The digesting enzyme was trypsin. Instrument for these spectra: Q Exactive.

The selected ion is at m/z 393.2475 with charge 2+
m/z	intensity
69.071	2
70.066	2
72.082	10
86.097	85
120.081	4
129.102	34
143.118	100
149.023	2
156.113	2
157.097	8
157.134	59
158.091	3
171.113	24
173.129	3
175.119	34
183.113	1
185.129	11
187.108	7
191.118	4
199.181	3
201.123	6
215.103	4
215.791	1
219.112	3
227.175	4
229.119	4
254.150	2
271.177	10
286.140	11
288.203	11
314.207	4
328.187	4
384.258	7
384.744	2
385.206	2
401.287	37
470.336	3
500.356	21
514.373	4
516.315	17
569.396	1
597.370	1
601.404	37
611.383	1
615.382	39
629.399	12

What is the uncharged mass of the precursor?
784.480 Da [(m/z − 1.00728) × 2].

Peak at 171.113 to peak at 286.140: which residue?
Difference 115.027, in line with aspartate (D) (residue mass 115.027).

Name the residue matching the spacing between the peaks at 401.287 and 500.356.
Delta = 99.069; match: valine (V) (residue mass 99.068).

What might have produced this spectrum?
GLDVLLR [99%]

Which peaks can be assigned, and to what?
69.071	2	?
70.066	2	?
72.082	10	imm V
86.097	85	imm L/I
120.081	4	?
129.102	34	?
143.118	100	a2
149.023	2	?
156.113	2	?
157.097	8	?
157.134	59	?
158.091	3	y1-NH3
171.113	24	b2
173.129	3	?
175.119	34	y1
183.113	1	?
185.129	11	?
187.108	7	DV-CO internal
191.118	4	?
199.181	3	LL-CO internal
201.123	6	LD-CO internal
215.103	4	DV internal
215.791	1	?
219.112	3	?
227.175	4	LL internal
229.119	4	LD internal
254.150	2	?
271.177	10	y2-NH3
286.140	11	b3
288.203	11	y2
314.207	4	?
328.187	4	LDV internal
384.258	7	y3-NH3
384.744	2	?
385.206	2	b4
401.287	37	y3
470.336	3	?
500.356	21	y4
514.373	4	?
516.315	17	?
569.396	1	?
597.370	1	y5-H2O
601.404	37	?
611.383	1	b6
615.382	39	y5
629.399	12	?

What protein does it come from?
ABC transporter ATP-binding protein (FRAAL4544, Q0RH47), residues 89 to 95 (other genes whose proteins hold it: 1).